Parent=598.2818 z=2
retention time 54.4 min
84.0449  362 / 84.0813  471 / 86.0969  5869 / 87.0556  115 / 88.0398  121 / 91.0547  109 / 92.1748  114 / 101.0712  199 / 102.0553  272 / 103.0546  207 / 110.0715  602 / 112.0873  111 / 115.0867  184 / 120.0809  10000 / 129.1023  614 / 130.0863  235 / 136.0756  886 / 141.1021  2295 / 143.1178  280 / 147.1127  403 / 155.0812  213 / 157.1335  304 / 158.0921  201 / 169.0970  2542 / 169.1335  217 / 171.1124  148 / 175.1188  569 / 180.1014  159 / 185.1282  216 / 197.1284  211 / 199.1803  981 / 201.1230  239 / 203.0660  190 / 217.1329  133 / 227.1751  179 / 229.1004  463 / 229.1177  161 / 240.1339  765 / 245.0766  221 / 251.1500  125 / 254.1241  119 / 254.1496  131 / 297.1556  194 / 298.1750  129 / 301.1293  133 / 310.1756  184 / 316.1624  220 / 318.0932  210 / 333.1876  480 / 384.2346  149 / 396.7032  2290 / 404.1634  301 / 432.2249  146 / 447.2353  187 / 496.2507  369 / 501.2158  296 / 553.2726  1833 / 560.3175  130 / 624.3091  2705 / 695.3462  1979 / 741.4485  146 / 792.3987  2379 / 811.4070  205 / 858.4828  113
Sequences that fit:
  C(+39.99)LFPAAGYGTR, 70%
Annotation:
imm F: 120.08
imm L/I: 86.10
y6: 624.31
internal-PA: 169.10
y8: 792.40
internal-PA-CO: 141.10
y8 2+: 396.70
y7: 695.35
y5: 553.27
imm Y: 136.08
internal-PAA: 240.13
y1: 175.12
y3: 333.19
a2: 229.10
y4: 496.25
b3: 404.16
b4: 501.22
y3-NH3: 316.16
y1-NH3: 158.09
internal-PAAG: 297.16
imm R-NH3: 112.09

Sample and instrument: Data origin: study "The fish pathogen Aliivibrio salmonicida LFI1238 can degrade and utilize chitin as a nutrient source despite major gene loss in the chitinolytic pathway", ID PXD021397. Species: Aliivibrio salmonicida LFI1238. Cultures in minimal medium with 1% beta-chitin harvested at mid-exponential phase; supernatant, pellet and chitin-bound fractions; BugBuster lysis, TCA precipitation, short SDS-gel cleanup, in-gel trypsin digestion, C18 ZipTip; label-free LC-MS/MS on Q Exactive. Experimental condition: strain: LFI1238; medium: minimal medium with 1% beta-chitin as sole carbon source; time: mid-exponential phase. Peptides were generated by digestion with trypsin. Tandem mass spectra were obtained on Q Exactive by means of HCD fragmentation.